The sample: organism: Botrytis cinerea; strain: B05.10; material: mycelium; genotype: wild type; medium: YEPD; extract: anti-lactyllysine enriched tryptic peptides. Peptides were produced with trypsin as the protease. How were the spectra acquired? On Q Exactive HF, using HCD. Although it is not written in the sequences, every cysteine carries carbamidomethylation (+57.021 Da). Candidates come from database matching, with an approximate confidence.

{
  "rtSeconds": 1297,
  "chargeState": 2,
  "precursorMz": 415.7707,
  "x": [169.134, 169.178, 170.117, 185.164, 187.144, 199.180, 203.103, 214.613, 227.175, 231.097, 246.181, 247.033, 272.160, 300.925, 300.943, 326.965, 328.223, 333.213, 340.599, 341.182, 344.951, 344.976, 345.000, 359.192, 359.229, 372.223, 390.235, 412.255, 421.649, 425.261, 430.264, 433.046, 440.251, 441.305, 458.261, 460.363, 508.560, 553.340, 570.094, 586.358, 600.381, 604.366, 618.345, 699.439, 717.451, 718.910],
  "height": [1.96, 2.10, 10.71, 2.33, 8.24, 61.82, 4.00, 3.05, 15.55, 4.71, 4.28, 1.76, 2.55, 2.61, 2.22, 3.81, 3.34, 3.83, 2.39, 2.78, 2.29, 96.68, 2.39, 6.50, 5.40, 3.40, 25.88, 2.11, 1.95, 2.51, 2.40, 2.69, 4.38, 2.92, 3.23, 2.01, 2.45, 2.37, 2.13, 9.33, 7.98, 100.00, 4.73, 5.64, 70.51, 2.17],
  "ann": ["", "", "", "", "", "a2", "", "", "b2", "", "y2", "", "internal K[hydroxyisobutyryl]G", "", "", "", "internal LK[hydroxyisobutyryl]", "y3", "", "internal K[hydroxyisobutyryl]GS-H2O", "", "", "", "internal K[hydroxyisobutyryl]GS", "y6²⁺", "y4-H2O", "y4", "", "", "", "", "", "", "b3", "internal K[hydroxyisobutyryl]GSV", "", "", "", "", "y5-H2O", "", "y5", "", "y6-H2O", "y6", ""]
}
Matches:
* ILK[hydroxyisobutyryl]GSVK, 90%
PTMs: hydroxyisobutyrylation on K3
Formula: C38H71N9O11
Intensity explained: 63%
Bonds covered: 5 of 6
Observed mass: 829.527 Da